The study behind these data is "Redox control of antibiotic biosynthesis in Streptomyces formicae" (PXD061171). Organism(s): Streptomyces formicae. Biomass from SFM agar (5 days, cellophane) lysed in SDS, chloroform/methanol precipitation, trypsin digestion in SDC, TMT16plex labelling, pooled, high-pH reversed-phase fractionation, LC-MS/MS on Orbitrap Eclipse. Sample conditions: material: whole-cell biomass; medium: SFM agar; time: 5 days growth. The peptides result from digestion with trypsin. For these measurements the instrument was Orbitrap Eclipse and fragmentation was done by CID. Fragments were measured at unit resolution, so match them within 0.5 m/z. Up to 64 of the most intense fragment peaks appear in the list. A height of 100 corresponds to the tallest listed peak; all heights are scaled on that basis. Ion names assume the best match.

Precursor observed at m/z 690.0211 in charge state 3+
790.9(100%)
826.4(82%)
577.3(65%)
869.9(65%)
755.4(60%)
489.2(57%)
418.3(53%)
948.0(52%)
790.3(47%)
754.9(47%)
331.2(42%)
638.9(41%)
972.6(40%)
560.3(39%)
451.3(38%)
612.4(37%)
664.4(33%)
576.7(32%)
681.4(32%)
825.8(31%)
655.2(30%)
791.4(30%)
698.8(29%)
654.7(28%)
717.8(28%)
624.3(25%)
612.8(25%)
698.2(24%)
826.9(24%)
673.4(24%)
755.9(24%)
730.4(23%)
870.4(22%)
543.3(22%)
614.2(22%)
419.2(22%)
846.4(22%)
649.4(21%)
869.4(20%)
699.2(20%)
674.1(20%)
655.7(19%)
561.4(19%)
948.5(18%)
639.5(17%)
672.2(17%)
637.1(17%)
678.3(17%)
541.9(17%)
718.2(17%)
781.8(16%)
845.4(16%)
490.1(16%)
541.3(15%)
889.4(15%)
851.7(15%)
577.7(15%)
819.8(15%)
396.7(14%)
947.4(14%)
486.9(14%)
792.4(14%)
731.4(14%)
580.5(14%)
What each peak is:
- 331.2: y3
- 418.3: y4
- 489.2: y5
- 560.3: y6
- 673.4: y7
- 730.4: y8
- 845.4: y9
- 638.9: y13^2
- 612.4: b9^2
- 698.2: b11^2
- 754.9: b12^2
- 790.9: b13^2
- 826.4: b14^2
- 869.4: b15^2
- 948.0: b17^2
- 543.3: y6-NH3
- 490.1: y5 iso1
- 561.4: y6 iso1
- 731.4: y8 iso1
Plausible peptides:
* [TMTpro]-MVSVAC[Carbamidomethyl]EAADGLAASGVR: very strong, 99%
Modified residues: a TMTpro tag on the N-terminus and carbamidomethylation on C6 | Molecular formula: C79[13C]7H147N23[15N]2O29S2 | Monoisotopic mass: 2067.0414 Da | Matched intensity: 39% | Cleavages seen: 9 of 17 | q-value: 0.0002 | Neutral mass: 2067.041 Da